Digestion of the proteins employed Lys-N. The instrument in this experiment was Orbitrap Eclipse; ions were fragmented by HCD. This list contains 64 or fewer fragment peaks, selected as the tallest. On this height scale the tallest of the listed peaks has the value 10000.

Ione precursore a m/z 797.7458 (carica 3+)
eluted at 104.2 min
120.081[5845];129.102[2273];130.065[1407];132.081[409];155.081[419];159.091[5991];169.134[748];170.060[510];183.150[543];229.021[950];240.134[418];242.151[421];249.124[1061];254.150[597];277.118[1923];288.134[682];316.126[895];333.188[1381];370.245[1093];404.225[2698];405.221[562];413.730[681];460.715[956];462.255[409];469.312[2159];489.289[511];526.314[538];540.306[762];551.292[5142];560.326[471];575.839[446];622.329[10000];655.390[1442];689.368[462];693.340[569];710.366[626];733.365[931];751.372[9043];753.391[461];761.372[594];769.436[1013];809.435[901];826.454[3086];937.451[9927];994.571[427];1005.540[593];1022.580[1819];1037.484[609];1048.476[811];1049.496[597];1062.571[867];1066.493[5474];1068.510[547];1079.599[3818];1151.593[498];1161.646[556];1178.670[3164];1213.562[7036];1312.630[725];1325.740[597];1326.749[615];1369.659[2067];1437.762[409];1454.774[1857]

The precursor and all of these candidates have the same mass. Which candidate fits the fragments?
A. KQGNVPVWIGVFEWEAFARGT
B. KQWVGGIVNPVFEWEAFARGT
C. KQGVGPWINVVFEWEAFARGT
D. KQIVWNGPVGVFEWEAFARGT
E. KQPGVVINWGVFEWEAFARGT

Choose D, KQIVWNGPVGVFEWEAFARGT. The counts of b and y ions that match are 16 for A, 15 for B, 15 for C, 23 for D and 16 for E.

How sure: 99%
Fragment assignments: 120.08 b2-H2O++; 155.08 GP internal; 159.09 W immonium; 240.13 b2-NH3+; 242.15 QI internal; 249.12 FE-CO internal; 254.15 GPV internal; 277.12 FE internal; 288.13 EW-CO internal; 316.13 EW internal; 333.19 y3+; 370.25 b3+; 404.23 y4+; 405.22 b7-NH3++; 413.73 b7++; 460.72 y8-NH3++; 462.26 b8++; 469.31 b4+; 540.31 b10++; 551.29 y5+; 622.33 y6+; 655.39 b5+; 733.37 y7-H2O+; 751.37 y7+; 769.44 b6+; 809.44 b7-NH3+; 826.45 b7+; 937.45 y8+; 1005.54 b9-NH3+; 1022.58 b9+; 1048.48 y9-H2O+; 1062.57 b10-NH3+; 1066.49 y9+; 1079.60 b10+; 1161.65 b11-NH3+; 1178.67 b11+; 1213.56 y10+; 1312.63 y11+; 1325.74 b12+; 1326.75 b12+ isotope; 1369.66 y12+; 1437.76 b13-NH3+; 1454.77 b13+